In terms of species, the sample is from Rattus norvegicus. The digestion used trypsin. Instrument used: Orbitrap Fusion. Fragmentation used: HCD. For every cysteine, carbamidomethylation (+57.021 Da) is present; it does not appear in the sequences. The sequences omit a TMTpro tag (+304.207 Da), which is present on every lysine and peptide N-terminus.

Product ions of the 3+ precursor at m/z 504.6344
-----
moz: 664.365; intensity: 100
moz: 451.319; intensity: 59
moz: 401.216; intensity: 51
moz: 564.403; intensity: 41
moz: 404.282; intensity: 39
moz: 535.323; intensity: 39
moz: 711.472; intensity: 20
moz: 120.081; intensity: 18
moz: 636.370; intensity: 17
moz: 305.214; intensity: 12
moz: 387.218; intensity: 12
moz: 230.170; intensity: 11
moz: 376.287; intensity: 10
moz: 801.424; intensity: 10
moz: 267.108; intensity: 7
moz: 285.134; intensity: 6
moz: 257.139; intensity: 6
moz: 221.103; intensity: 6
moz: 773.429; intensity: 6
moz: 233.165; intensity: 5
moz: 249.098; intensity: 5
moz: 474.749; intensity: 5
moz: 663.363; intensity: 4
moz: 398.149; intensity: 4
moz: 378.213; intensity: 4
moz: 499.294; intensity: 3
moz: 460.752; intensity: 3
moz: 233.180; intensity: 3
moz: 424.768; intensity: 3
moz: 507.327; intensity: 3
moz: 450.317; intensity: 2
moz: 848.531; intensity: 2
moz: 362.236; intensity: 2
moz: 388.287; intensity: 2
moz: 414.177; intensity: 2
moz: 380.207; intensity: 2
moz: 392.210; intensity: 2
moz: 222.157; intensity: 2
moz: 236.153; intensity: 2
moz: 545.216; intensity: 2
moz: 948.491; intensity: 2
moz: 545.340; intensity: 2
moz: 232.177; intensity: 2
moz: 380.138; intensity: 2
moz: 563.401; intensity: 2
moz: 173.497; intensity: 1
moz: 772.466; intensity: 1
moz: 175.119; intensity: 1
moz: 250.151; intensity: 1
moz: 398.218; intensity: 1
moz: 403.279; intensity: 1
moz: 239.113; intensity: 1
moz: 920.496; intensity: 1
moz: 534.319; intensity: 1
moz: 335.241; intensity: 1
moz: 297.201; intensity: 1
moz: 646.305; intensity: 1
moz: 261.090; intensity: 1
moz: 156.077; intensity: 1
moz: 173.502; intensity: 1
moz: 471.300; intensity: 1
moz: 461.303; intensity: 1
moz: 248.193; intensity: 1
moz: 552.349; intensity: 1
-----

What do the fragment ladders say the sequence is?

With a charge of 3+, the precursor at m/z 504.6344 amounts to 1510.881 Da as a neutral molecule.

The y series goes from the C-terminus, and its starting value is water plus a proton (19.018):
y1 451.319: +432.301 = K(+304.21)
y2 564.403: +113.084 = L/I
y3 711.472: +147.069 = F
y4 848.531: +137.059 = H
End of the y ladder to MH+: 663.36 = unidentified residues

The b ladder begins at 1.007 (a proton) and is read from the N-terminus:
b1 404.282: +403.275 = V with the terminal +304.21
b2 535.323: +131.041 = M
b3 664.365: +129.042 = E
b4 801.424: +137.059 = H
b5 948.491: +147.067 = F
The whole peptide (MH+ - H2O) lies 545.39 above the last b ion, matching a gap that fits K(+304.21) + L/I (order open)

Answer: the peptide is VMEHFIK, with calculated mass 1510.883 Da. The ladders do not distinguish L from I.

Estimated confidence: 99%
Peak labels: {"120.08": "imm. F", "239.11": "internal EH-28", "249.10": "internal EH-18", "257.14": "internal HF-28", "261.09": "internal ME", "267.11": "internal EH", "285.13": "internal HF", "305.21": "cleaved tag", "376.29": "a1", "380.14": "internal MEH-18", "392.21": "b4-18^2", "398.15": "internal MEH", "398.22": "internal HFI", "401.22": "b4^2", "404.28": "b1", "414.18": "internal EHF", "424.77": "y4^2", "451.32": "y1", "474.75": "b5^2", "507.33": "a2", "535.32": "b2", "545.22": "internal MEHF", "564.40": "y2", "636.37": "a3", "664.37": "b3", "711.47": "y3", "773.43": "a4", "801.42": "b4", "848.53": "y4", "920.50": "a5", "948.49": "b5"}